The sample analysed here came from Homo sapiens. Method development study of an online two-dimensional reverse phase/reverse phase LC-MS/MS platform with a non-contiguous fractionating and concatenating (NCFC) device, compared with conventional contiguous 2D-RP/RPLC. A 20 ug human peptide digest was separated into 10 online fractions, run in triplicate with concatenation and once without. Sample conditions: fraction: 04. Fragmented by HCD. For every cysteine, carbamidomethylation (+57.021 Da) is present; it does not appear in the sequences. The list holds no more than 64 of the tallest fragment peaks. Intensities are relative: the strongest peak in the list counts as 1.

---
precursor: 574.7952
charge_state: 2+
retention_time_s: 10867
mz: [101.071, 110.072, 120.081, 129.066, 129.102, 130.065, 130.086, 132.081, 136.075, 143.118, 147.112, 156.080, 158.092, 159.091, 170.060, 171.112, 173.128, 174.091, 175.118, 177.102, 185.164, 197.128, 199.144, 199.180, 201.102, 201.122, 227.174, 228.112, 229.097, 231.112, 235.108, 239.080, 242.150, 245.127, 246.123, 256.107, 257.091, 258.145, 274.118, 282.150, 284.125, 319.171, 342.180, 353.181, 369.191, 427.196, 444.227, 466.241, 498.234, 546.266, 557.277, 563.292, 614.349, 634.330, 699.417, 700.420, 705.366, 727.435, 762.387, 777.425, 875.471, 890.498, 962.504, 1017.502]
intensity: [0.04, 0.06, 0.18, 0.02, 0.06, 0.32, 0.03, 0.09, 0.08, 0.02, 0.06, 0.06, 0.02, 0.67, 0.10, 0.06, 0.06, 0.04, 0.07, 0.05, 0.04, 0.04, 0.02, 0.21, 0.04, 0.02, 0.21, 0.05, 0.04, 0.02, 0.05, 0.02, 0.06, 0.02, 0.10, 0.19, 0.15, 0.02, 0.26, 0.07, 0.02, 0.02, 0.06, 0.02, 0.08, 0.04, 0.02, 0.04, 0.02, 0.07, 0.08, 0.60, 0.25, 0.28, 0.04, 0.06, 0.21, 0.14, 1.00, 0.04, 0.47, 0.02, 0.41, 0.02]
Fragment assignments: 175.118 = y1 +R; 319.171 = y3 +SG; 466.241 = y4 +F; 563.292 = y5 +P; 282.150 = y5(2+); 634.330 = y6 +A; 705.366 = y7 +A; 762.387 = y8 +G; 875.471 = y9 +I; 962.504 = y10 +S; 274.118 = b2 +WS; 444.227 = b4 +IG; 158.092 = y1-17; 546.266 = y5-17; 256.107 = b2-18; 369.191 = b3-18; 246.123 = a2; 101.071 = internal-GA-28; 129.066 = internal-GA; 143.118 = internal-IG-28; 171.112 = internal-IG; 173.128 = internal-SI-28; 201.122 = internal-SI; 235.108 = internal-FS; 242.150 = internal-IGA; 245.127 = internal-PF; 258.145 = internal-SIG; 120.081 = F immonium; 159.091 = W immonium
Top hit: WSIGAAPFSGR (prob. 99%)
Mods: none; Formula: C53H77N15O14; Precursor mass error: -1.4 ppm; Cleavages seen: 9 of 10; Source protein: EMI domain-containing protein 1 (EMID1, Q96A84); Precursor neutral mass: 1147.576 Da